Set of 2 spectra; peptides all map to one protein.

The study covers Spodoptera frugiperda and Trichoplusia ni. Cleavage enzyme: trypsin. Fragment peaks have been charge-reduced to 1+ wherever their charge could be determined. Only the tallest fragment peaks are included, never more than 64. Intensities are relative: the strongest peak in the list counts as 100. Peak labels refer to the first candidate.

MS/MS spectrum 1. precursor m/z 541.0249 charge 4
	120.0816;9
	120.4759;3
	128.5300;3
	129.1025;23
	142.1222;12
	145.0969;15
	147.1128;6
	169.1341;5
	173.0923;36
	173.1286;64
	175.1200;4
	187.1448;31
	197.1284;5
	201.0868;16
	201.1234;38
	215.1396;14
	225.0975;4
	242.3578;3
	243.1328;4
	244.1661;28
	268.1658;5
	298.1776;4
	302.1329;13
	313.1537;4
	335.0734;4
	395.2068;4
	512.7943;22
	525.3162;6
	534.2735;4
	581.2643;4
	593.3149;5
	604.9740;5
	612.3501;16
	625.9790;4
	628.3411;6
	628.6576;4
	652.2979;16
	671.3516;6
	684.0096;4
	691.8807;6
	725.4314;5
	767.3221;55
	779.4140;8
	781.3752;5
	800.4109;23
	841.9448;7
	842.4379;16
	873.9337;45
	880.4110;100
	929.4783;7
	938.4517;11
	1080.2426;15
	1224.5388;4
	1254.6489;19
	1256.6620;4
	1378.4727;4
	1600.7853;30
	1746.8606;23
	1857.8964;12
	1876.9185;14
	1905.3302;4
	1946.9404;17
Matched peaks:
147.1128  y1 +K
525.3162  y4 +HQL
612.3501  y5 +S
725.4314  y6 +L
929.4783  y8 +GM[Oxidation]
1254.6489  y11 +PVE
691.8807  y12^2+ +K
800.4109  y14^2+ +GC[Carbamidomethyl]
1746.8606  y15 +F
873.9337  y15^2+
938.4517  y16^2+ +E
625.9790  y16^3+
1946.9404  y17 +A
215.1396  b2 +IT
129.1025  y1-18
1857.8964  y16-18
197.1284  b2-18
268.1658  b3-18
187.1448  a2
302.1329  int. TAE
120.0816  Imm-F
Suggested sequence: ITAEFGC[Carbamidomethyl]KPVEGM[Oxidation]LSHQLK, 99%

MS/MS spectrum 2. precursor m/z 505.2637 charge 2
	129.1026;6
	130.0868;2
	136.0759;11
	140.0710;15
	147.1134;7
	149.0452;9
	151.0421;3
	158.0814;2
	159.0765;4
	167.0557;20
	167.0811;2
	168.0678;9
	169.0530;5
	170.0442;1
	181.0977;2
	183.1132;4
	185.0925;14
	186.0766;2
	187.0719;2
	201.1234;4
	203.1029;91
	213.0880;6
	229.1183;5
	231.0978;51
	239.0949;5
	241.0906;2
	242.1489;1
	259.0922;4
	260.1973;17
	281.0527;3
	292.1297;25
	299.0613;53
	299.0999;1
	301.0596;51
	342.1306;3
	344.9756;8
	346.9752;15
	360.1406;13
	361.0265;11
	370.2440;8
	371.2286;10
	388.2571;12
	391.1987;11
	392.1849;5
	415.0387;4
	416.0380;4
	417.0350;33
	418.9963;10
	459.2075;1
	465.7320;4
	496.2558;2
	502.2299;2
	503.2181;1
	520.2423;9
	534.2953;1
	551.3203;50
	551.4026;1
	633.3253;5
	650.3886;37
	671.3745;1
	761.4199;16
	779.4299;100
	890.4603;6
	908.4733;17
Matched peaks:
147.1134  y1 +K
260.1973  y2 +L
388.2571  y3 +Q
551.3203  y4 +Y
650.3886  y5 +V
779.4299  y6 +E
908.4733  y7 +E
231.0978  b2 +TE
360.1406  b3 +E
459.2075  b4 +V
129.1026  y1-18
130.0868  y1-17
370.2440  y3-18
371.2286  y3-17
534.2953  y4-17
761.4199  y6-18
890.4603  y7-18
213.0880  b2-18
342.1306  b3-18
203.1029  a2
496.2558  parent-18^2+
201.1234  int. EV-28
229.1183  int. EV
242.1489  int. QL
259.0922  int. EE
292.1297  int. YQ
391.1987  int. VYQ
392.1849  int. EVY
520.2423  int. EVYQ
136.0759  Imm-Y
Suggested sequence: TEEVYQLK, 99%

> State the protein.
Proliferation-associated protein 2G4 (LOC113500761, A0A7E5W9Y2, Trichoplusia ni).

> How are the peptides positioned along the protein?
ITAEFGCKPVEGMLSHQLK (169-187), TEEVYQLK (246-253).

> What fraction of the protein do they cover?
The covered part amounts to 27 of 379 residues (7%).